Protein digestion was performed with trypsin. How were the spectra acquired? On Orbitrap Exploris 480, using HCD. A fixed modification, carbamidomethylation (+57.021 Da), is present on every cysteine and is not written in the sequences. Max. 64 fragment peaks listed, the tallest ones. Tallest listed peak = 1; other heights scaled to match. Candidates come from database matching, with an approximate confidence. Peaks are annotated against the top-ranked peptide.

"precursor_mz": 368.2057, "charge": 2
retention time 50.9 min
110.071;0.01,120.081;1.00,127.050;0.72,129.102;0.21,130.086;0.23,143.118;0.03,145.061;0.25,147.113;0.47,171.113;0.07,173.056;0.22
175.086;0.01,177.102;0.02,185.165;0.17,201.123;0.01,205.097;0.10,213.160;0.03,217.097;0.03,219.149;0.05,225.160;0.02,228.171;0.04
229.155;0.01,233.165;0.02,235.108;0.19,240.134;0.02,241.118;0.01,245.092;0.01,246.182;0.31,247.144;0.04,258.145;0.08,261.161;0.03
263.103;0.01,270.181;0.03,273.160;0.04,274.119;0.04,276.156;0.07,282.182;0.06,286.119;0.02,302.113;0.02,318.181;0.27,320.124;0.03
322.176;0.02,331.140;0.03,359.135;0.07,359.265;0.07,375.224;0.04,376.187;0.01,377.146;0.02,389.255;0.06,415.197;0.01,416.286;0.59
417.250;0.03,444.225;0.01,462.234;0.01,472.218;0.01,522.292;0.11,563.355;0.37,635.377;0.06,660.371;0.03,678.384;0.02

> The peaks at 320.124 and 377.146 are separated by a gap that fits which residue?
The match is glycine (G): gap 57.022, residue mass 57.021.

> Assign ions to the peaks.
147.11: y1 +K
246.18: y2 +V
359.27: y3 +L
416.29: y4 +G
563.36: y5 +F
282.18: y5²⁺
678.38: y6 +D
173.06: b2 +GD
320.12: b3 +F
377.15: b4 +G
129.10: y1-H2O
130.09: y1-NH3
228.17: y2-H2O
229.16: y2-NH3
660.37: y6-H2O
302.11: b3-H2O
359.14: b4-H2O
472.22: b5-H2O
145.06: a2
143.12: int(GL-CO)
171.11: int(GL)
177.10: int(FG-CO)
185.17: int(LV-CO)
205.10: int(FG)
213.16: int(LV)
235.11: int(DF-CO)
263.10: int(DF)
270.18: int(GLV)
318.18: int(FGL)
417.25: int(FGLV)
120.08: imm F

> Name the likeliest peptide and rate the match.
GDFGLVK, very high, 99%